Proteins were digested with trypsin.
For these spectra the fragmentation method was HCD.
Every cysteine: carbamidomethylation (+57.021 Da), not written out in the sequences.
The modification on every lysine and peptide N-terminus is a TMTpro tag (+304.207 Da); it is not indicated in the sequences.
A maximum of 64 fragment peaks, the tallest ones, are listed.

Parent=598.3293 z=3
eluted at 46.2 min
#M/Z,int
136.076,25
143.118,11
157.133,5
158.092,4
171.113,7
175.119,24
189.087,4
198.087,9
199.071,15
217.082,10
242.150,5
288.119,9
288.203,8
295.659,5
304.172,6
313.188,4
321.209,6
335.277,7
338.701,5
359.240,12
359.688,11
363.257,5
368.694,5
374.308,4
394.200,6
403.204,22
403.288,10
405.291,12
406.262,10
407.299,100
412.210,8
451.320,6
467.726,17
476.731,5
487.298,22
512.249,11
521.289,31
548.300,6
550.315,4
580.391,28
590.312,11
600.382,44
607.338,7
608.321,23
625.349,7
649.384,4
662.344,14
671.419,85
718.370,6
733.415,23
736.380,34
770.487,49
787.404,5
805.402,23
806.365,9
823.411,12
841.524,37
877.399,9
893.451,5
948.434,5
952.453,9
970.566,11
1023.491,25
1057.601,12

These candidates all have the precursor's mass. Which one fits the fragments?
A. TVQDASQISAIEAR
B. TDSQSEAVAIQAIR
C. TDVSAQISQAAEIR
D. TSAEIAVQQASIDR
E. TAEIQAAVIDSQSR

Answer: B, TDSQSEAVAIQAIR.

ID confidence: 0.99
Explained peaks:
143.12 → internal-AV-CO
158.09 → y1-NH3
171.11 → internal-AV
175.12 → y1
189.09 → internal-SE-CO
199.07 → internal-SE-H2O
217.08 → internal-SE
242.15 → internal-IQ
288.12 → internal-SEA
288.20 → y2
313.19 → internal-AIQ
359.24 → y3
406.26 → b1
487.30 → y4
521.29 → b2
590.31 → b3-H2O
600.38 → y5
608.32 → b3
671.42 → y6
718.37 → b4-H2O
736.38 → b4
770.49 → y7
805.40 → b5-H2O
823.41 → b5
841.52 → y8
952.45 → b6
970.57 → y9
1023.49 → b7
1057.60 → y10